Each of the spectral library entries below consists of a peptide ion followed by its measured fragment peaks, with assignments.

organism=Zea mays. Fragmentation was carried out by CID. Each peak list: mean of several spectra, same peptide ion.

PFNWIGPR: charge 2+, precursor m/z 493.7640
(742.386 1.000) <y6>
(889.456 0.907) <y7>
(628.349 0.303) <y5>
(442.271 0.242) <y4>
(329.188 0.224) <y3>
(359.167 0.145) <b3>
(485.242 0.136) <precursor-17^2>
(872.428 0.119) <y7-17>
(217.130 0.106) <a2>
(753.360 0.105)
(517.248 0.086) <a4>
(312.160 0.084) <y3-17>
(545.244 0.069) <b4>
(245.124 0.061) <b2>
(725.359 0.060) <y6-17>
(630.343 0.058)
(630.329 0.043) <a5>
(658.323 0.041) <b5>
(425.246 0.039) <y4-17>
(708.331 0.033)
(611.324 0.025) <y5-17>
(683.352 0.024)
(448.183 0.024)
(255.138 0.024) <y2-17>
(273.131 0.023) <int. NW-28>
(900.428 0.023)
(272.164 0.020) <y2>
(737.343 0.020)
(463.248 0.019)
(593.285 0.019)
(727.370 0.018)
(899.439 0.018)
(546.264 0.017)
(638.333 0.017)
(413.151 0.016)
(330.205 0.016)
(471.226 0.016) <int. NWIG>
(301.120 0.016) <int. NW>
(414.197 0.015)
(561.271 0.015) <int. FNWI>
Probability correct: 0.99

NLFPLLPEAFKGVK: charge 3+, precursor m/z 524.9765
(599.860 1.000) <y11^2>
(875.498 0.861) <y8>
(673.396 0.534) <y12^2>
(200.138 0.500) <a2>
(375.201 0.444) <b3>
(228.133 0.439) <b2>
(438.253 0.406) <y8^2>
(400.242 0.208) <y11^3>
(298.139 0.194) <int. PEA>
(988.581 0.178) <y9>
(649.404 0.163) <y6>
(245.128 0.159) <int. FP>
(227.100 0.120) <int. PE>
(445.211 0.120) <int. PEAF>
(449.265 0.120) <y12^3>
(316.164 0.115)
(729.398 0.108)
(303.202 0.104) <y3>
(495.299 0.104)
(368.195 0.096)
(573.296 0.095) <int. PEAFK>
(212.147 0.095)
(376.210 0.093) <b3 iso1>
(734.936 0.093)
(431.296 0.086) <y4>
(578.370 0.080) <y5>
(357.189 0.075) <b3-18>
(417.210 0.074)
(443.302 0.066)
(217.132 0.065) <int. FP-28>
(432.259 0.065) <int. FKGV>
(358.178 0.065) <b3-17>
(233.164 0.058)
(735.428 0.056)
(400.916 0.055)
(730.384 0.054)
(386.207 0.052)
(701.395 0.052)
(630.321 0.046) <int. PEAFKG>
(585.338 0.043) <b5>
Probability correct: 0.99

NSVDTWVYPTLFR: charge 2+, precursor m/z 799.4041
(796.423 1.000) <y6>
(633.362 0.763) <y5>
(895.490 0.746) <y7>
(1081.569 0.335) <y8>
(685.283 0.240) <b6-18>
(517.216 0.224) <b5>
(1297.641 0.224) <y10>
(802.363 0.195) <b7>
(703.294 0.183) <b6>
(684.349 0.162)
(1182.614 0.148) <y9>
(416.170 0.145) <b4>
(499.207 0.122) <b5-18>
(784.352 0.119) <b7-18>
(301.145 0.117) <b3>
(675.300 0.110) <a6>
(785.344 0.106) <b7-17>
(790.387 0.089) <precursor-18^2>
(668.261 0.084)
(283.134 0.084) <b3-18>
(500.195 0.078) <b5-17>
(683.846 0.077)
(1042.528 0.073)
(1155.614 0.071)
(571.244 0.064)
(948.408 0.062)
(657.289 0.059)
(965.421 0.056) <b8>
(658.279 0.054)
(801.901 0.054)
(667.274 0.053)
(767.328 0.050)
(399.145 0.047) <b4-17>
(322.182 0.047) <y2>
(482.180 0.047)
(947.412 0.046) <b8-18>
(659.272 0.043)
(601.290 0.041)
(758.336 0.041)
(484.213 0.038)
Probability correct: 0.99

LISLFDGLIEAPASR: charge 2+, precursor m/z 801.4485
(743.394 1.000) <y7>
(630.312 0.949) <y6>
(1028.524 0.793) <y10>
(1175.588 0.729) <y11>
(913.498 0.638) <y9>
(878.428 0.467)
(501.270 0.411) <y5>
(430.235 0.383) <y4>
(754.367 0.351)
(296.192 0.321) <b3-18>
(779.355 0.287)
(848.419 0.283)
(689.375 0.282) <b6>
(314.201 0.266) <b3>
(777.385 0.260)
(409.275 0.239) <b4-18>
(615.307 0.220)
(728.386 0.214) <b7-18>
(1376.707 0.214) <y13 iso1>
(747.402 0.210)
(1375.705 0.208) <y13>
(857.485 0.203) <y8 iso1>
(842.492 0.202)
(664.322 0.197)
(856.478 0.191) <y8>
(679.371 0.191)
(399.286 0.183)
(831.483 0.175)
(474.230 0.165)
(972.557 0.151) <b9>
(634.320 0.150)
(977.532 0.143)
(991.509 0.129)
(574.352 0.123) <b5>
(765.354 0.122)
(826.409 0.119)
(461.268 0.117) <int. ISLF>
(1076.597 0.112)
(463.211 0.111) <int. SLFD>
(778.437 0.109)
Probability correct: 0.99

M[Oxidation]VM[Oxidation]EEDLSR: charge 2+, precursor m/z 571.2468
(895.392 1.000) <y7>
(831.394 0.766) <y7-64>
(748.362 0.601) <y6>
(219.120 0.537) <a2>
(619.315 0.358) <y5>
(490.261 0.227) <y4>
(1004.441 0.226)
(539.254 0.218) <precursor-64^2>
(375.240 0.214) <y3>
(247.116 0.162) <b2>
(730.349 0.128) <y6-18>
(994.459 0.104) <y8>
(262.155 0.103) <y2>
(749.354 0.083) <y6 iso1>
(940.433 0.063)
(470.730 0.060)
(832.378 0.056)
(394.154 0.055) <b3>
(330.147 0.052)
(748.317 0.049)
(930.453 0.035)
Probability correct: 0.99

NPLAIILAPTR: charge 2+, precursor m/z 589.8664
(670.414 1.000) <y6>
(854.532 0.851) <y8>
(783.498 0.713) <y7>
(557.330 0.448) <y5>
(967.617 0.313) <y9>
(444.252 0.300) <y4>
(396.218 0.257) <b4>
(325.180 0.179) <b3>
(856.531 0.168)
(794.480 0.157)
(572.832 0.151)
(939.486 0.117)
(379.192 0.115) <b4-17>
(685.898 0.106)
(373.208 0.099) <y3>
(509.296 0.099) <b5>
(668.389 0.086)
(579.813 0.077)
(605.362 0.069) <b6-17>
(622.386 0.059) <b6>
(581.802 0.058)
(580.847 0.053) <precursor-18^2>
(621.417 0.051) <int. PLAIIL>
(764.920 0.050)
(368.221 0.048) <a4>
(611.323 0.044)
(768.490 0.042)
(901.474 0.042)
(308.152 0.041) <b3-17>
(766.454 0.040)
(735.464 0.036) <b7>
(792.415 0.035)
(854.587 0.022)
Probability correct: 0.99